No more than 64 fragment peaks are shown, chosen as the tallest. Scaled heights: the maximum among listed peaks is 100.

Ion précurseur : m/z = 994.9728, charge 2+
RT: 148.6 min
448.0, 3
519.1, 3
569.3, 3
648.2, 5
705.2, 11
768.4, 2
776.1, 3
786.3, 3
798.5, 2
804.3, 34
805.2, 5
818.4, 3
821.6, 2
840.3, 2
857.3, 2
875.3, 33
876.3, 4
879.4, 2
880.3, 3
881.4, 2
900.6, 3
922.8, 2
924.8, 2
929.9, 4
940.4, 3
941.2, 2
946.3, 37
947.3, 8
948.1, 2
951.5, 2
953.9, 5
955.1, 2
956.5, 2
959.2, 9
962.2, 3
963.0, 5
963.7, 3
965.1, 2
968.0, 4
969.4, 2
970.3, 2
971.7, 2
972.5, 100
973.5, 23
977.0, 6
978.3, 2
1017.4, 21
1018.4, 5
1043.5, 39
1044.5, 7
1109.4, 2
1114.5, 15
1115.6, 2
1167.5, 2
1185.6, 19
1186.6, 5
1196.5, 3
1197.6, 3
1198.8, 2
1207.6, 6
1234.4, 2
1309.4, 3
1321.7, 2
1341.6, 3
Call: [Acetyl]-M[Oxidation]EEAEGVAAAPGPASGLAFR
ID confidence: 99%
Alternatives: n/a
PTMs: acetylation on the N-terminus and oxidation on M1 | Molecular formula: C85H133N23O30S | Calculated mass: 1987.9309 Da | Error: +0.1 ppm | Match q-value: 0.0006 | Precursor neutral mass: 1987.931 Da
Explained peaks: b3 = 448.0, b4 = 519.1, b5 = 648.2, b6 = 705.2, b7-H2O = 786.3, b7 = 804.3, b7 13C = 805.2, y8 = 818.4, b8-H2O = 857.3, b8 = 875.3, b8 13C = 876.3, y19++ = 900.6, b9 = 946.3, b9 13C = 947.3, y10 = 972.5, y10 13C = 973.5, b10 = 1017.4, b10 13C = 1018.4, y11 = 1043.5, y11 13C = 1044.5, y12 = 1114.5, y12 13C = 1115.6, y13 = 1185.6, y13 13C = 1186.6, y15 = 1341.6

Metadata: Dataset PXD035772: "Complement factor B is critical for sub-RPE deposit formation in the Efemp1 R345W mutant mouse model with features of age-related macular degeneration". The sample originates from Mus musculus. The sample was digested using trypsin. Which instrument and fragmentation? Orbitrap Fusion Lumos and CID. Fragment masses are of low resolution, good to about 0.5 m/z.